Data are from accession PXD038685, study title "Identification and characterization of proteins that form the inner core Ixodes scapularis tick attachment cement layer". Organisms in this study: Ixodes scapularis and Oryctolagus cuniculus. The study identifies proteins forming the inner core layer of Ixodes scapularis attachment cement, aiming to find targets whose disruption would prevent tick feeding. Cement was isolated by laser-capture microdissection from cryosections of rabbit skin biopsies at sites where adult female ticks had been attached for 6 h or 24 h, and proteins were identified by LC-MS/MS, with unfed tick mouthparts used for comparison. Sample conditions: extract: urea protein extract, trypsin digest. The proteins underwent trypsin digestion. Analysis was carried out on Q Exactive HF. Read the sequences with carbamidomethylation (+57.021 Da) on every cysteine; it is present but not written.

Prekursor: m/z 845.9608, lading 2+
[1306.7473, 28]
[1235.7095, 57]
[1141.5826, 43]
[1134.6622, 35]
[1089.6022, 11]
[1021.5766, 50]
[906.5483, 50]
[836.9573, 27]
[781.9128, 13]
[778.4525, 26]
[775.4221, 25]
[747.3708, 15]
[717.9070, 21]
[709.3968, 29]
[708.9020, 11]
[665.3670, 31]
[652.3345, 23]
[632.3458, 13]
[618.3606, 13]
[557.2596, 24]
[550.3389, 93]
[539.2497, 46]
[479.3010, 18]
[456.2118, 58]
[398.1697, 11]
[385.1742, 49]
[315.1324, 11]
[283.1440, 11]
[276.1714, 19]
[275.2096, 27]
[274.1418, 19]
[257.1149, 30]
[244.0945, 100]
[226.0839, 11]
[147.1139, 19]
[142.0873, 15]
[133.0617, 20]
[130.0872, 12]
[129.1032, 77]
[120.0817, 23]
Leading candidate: [Acetyl]-VDQATLDKLDAGFKK
ID confidence: confident
Could also be: none
Mods: acetylation on the N-terminus; Monoisotopic mass: 1689.8938 Da; Precursor error: +7.9 ppm; Matched intensity: 90%; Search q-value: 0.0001; Measured neutral mass: 1689.907 Da; Order taken from the database: G12-F13
Annotation: int(DQ) at 244.0945 | y5 at 550.3389 | y1-H2O at 129.1032 | b4 at 456.2118 | y11 at 1235.7095 | y9 at 1021.5766 | y8 at 906.5483 | b3 at 385.1742 | b5-H2O at 539.2497 | b10 at 1141.5826 | y10 at 1134.6622 | y6 at 665.3670 | b2 at 257.1149 | y13-NH3++ at 709.3968 | y12 at 1306.7473 | y2 at 275.2096 | precursor-H2O++ at 836.9573 | y7 at 778.4525 | y14++ at 775.4221 | b5 at 557.2596 | b6-H2O at 652.3345 | imm. F at 120.0817 | y13++ at 717.9070 | int(FK) at 276.1714 | y1 at 147.1139 | y4 at 479.3010 | b1 at 142.0873 | y11++ at 618.3606 | y1-NH3 at 130.0872 | int(DQA) at 315.1324 | y13-H2O++ at 708.9020